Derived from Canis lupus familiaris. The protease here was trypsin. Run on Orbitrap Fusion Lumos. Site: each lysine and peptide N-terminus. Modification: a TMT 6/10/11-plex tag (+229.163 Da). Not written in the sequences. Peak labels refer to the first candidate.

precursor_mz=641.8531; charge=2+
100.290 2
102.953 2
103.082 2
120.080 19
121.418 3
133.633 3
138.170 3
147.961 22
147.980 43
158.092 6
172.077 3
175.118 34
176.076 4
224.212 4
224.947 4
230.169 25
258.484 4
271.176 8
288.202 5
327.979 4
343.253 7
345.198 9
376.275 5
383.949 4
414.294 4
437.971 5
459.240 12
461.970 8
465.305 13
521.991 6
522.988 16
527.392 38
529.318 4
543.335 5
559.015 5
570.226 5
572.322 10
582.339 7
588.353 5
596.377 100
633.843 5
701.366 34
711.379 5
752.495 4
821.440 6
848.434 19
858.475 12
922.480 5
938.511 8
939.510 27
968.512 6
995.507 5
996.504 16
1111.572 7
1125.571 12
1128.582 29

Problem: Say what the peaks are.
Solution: 175.118: y1 +R | 288.202: y2 +L | 582.339: y4 +FF | 711.379: y5 +E | 938.511: y7 +NL | 345.198: b1 +D | 459.240: b2 +N | 572.322: b3 +L | 701.366: b4 +E | 848.434: b5 +F | 995.507: b6 +F | 158.092: y1-NH3 | 271.176: y2-NH3 | 120.080: imm F | 230.169: whole tag

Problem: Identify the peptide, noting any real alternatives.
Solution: DNLEFFLR, probability 99%